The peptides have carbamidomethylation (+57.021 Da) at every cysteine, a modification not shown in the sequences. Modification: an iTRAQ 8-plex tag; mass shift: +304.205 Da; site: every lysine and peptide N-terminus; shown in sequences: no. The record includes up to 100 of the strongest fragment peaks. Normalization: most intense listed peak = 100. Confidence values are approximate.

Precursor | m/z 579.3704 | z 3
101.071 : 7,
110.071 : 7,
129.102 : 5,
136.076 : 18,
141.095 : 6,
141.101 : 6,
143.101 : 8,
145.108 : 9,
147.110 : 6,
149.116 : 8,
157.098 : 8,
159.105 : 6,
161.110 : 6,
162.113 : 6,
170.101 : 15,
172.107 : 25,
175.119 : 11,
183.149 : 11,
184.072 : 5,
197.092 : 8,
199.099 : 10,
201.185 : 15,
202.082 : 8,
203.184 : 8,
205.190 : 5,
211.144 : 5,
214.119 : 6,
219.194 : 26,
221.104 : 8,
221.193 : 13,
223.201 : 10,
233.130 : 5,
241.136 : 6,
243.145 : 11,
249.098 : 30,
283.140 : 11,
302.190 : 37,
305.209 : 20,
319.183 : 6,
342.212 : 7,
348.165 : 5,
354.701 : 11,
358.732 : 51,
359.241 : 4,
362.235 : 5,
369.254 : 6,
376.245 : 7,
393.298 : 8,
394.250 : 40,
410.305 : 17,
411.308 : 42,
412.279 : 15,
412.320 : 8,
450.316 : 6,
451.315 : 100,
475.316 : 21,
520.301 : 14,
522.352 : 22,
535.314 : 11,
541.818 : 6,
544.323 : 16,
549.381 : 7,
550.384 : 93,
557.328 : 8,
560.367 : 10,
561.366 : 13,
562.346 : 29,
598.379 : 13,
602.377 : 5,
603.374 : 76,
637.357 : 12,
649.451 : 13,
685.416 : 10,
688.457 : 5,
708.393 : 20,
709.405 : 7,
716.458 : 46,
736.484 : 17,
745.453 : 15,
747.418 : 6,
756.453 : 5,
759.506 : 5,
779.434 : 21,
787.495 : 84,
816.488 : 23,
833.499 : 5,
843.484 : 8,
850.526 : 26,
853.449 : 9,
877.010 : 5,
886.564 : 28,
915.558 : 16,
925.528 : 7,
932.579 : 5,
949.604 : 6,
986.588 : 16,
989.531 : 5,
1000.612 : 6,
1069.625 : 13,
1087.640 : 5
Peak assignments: {"101.07": "Q immonium", "305.21": "intact tag", "362.24": "b1", "451.32": "y1", "475.32": "b2", "550.38": "y2", "603.37": "b3", "649.45": "y3", "716.46": "b4", "736.48": "y4", "787.50": "b5", "833.50": "y5-NH3", "850.53": "y5", "886.56": "b6", "1000.61": "b7", "1069.63": "b8-H2O", "1087.64": "b8"}
Top candidate: GIQLAVNSVVK (confidence 99%)
Chemical formula: C64[13C]14H138N20[15N]2O21 | Source protein: Mitochondria-targeted chaperonin (CPN60_1, B7FQ72) | Precursor neutral mass: 1735.089 Da

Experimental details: The sample analysed here came from Phaeodactylum tricornutum. Protease for the digest: trypsin. Which instrument? LTQ Orbitrap Velos.